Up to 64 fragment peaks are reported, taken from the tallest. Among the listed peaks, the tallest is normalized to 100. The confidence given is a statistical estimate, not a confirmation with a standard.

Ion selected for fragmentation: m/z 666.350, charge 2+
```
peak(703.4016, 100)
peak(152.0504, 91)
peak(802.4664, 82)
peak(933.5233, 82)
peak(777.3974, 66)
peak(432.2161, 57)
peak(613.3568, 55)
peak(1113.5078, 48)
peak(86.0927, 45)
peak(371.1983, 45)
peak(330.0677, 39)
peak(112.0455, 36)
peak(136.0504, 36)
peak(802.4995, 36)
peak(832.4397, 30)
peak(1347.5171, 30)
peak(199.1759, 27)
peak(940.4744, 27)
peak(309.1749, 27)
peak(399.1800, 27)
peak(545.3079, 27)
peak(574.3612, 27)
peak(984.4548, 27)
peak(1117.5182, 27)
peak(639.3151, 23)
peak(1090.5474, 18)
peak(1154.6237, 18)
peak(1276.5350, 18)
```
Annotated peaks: y5 at 574.3612, y6 at 703.4016, y7 at 802.4664, y8 at 933.5233, b4 at 399.1800
ID: (pyro)-QSSLMVESLVQK - 90%
Chemical formula: C57H98N14O20S; Share of listed intensity explained: 27%; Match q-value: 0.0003; From protein: 5'-methylthioadenosine/S-adenosylhomocysteine nucleosidase (mtnN, P0AF14); Residues: 217-228; Observed mass: 1330.685 Da; Order not shown by the fragments: Q1-L4, S8-K12

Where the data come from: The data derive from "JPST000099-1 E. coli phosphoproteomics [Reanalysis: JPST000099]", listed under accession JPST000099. The analysed material came from Escherichia coli. Experimental condition: extract: phosphopeptide enrichment. Proteolytic enzyme: trypsin. MS used: TripleTOF 5600.